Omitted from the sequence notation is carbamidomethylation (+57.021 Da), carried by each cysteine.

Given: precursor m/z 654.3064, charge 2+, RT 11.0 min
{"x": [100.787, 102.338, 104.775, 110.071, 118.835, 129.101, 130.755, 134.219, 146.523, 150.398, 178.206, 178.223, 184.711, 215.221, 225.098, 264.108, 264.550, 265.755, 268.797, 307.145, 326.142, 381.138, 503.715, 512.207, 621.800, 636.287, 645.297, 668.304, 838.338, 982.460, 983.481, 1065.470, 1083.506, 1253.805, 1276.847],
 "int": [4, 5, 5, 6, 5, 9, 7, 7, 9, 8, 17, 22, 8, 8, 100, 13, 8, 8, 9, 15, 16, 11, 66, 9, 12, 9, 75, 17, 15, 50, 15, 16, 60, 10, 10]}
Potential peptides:
1. SHTGEKPYTCK, probability 99%
PTMs: only the fixed ones | Theoretical neutral mass: 1306.5976 Da | Explained intensity: 54% | Cleavages seen: 5 of 10 | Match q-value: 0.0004 | Neutral mass: 1306.598 Da | Residues the ladder does not order: S1-H2, G4-E5, P7-T9, C10-K11
What each peak is: 307.15 [y2 +CK], 668.30 [y5 +PYT], 982.46 [y8 +GEK], 1083.51 [y9 +T], 225.10 [b2 +SH], 326.14 [b3 +T], 512.21 [b5 +GE], 129.10 [y1-H2O], 645.30 [prec-H2O^2], 110.07 [H immonium]

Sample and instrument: The sample: run type: standard; material: synthetic tryptic peptide pool. The mass spectrometer used was Orbitrap Fusion ETD, with HCD as the fragmentation method. Source: synthetic peptides.